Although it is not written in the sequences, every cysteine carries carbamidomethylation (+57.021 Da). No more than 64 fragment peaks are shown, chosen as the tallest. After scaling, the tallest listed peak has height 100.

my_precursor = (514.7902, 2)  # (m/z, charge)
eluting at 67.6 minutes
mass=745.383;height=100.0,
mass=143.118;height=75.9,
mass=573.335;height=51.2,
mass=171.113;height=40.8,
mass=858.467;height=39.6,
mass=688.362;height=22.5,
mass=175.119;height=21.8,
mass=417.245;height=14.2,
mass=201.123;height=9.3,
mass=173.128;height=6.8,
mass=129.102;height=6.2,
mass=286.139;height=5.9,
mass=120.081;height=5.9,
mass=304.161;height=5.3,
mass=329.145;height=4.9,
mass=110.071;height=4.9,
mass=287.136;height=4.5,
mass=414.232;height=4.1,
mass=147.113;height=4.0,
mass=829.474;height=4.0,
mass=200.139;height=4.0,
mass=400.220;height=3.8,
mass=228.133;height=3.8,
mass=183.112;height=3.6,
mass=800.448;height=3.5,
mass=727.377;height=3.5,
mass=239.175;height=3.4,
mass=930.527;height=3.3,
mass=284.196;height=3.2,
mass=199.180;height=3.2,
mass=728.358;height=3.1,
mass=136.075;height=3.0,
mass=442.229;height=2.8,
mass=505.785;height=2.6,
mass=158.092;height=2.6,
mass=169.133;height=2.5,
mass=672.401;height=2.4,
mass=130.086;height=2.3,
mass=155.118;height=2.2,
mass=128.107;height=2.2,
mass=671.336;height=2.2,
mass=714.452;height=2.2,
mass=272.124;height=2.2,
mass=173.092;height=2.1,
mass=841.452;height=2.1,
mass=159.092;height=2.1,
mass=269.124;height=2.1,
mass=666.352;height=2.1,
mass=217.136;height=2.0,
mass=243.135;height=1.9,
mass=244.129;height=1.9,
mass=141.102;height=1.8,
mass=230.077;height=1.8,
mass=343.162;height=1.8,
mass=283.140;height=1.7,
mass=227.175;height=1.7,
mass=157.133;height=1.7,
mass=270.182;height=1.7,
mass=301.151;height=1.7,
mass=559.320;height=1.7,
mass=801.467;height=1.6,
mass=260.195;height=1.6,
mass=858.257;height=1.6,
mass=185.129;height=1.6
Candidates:
- GLLGDGVIER: near certain, 99%
Modified residues: none
Elemental formula: C44H77N13O15
Calculated monoisotopic mass: 1027.5662 Da
Backbone bonds with an ion: 7 of 9
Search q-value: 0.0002
Neutral mass: 1027.566 Da
Residues the ladder does not order: G1-L2, G6-V7
Peaks accounted for: 143.118 a2, 158.092 y1-NH3, 171.113 b2, 175.119 y1, 199.180 int. LL-CO, 227.175 int. LL, 230.077 int. GDG, 243.135 int. IE, 270.182 int. GVI, 272.124 int. DGV, 284.196 b3, 286.139 int. LGD, 287.136 y2-NH3, 304.161 y2, 329.145 int. GDGV, 343.162 int. LGDG, 400.220 y3-NH3, 417.245 y3, 505.785 precursor-H2O^2+, 573.335 y5, 671.336 y6-NH3, 688.362 y6, 727.377 y7-H2O, 728.358 y7-NH3, 745.383 y7, 858.467 y8

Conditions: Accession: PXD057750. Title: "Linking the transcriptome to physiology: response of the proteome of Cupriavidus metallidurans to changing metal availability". Sample origin: Cupriavidus metallidurans CH34. Sample details: medium: Tris-buffered mineral salt medium with sodium gluconate. Peptides were produced with trypsin as the protease. Spectra from Orbitrap Exploris 480, fragmentation method HCD.